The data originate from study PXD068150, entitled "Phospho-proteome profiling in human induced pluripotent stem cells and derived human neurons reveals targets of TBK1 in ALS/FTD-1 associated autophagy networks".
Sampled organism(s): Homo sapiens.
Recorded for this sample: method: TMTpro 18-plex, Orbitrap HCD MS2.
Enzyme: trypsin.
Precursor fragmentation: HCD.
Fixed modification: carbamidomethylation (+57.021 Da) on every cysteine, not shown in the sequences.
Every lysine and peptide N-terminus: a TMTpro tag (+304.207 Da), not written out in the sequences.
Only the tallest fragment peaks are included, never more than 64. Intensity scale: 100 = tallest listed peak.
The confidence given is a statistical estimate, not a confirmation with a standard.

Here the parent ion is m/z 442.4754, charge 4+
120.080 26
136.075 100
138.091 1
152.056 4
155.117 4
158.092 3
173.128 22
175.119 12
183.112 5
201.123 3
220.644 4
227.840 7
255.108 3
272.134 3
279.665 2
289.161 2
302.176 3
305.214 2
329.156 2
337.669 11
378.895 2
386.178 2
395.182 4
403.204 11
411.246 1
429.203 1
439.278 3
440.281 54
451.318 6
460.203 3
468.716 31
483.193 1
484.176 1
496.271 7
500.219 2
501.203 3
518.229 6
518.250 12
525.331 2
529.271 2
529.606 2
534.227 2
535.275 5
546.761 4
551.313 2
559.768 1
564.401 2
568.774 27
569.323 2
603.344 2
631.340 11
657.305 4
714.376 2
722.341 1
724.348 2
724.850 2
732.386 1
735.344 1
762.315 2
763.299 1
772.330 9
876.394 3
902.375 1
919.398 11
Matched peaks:
120.080 imm F
136.075 imm Y
158.092 y1-NH3
173.128 internal TV-CO
175.119 y1
183.112 internal TV-H2O
201.123 internal TV
272.134 y2-NH3
289.161 y2
305.214 whole tag
329.156 y5-NH3^2
337.669 y5^2
386.178 y3-NH3
395.182 y6^2
403.204 y3
440.281 a1
460.203 y7-NH3^2
468.716 y7^2
500.219 y4-H2O
501.203 y4-NH3
518.229 y4
518.250 y8^2
534.227 internal FDRD
559.768 y9-H2O^2
568.774 y9^2
603.344 a2
631.340 b2
657.305 y5-NH3
714.376 b3-H2O
732.386 b3
772.330 y6-NH3
919.398 y7-NH3
Assignment: YYTVFDRDNNR (0.99)
Calculated monoisotopic mass: 1765.8708 Da
Cleavages seen: 9 of 10
Source protein: Cathepsin D (CTSD, P07339)
Protein's organism: Homo sapiens
Stretches of unproven order: Y1-Y2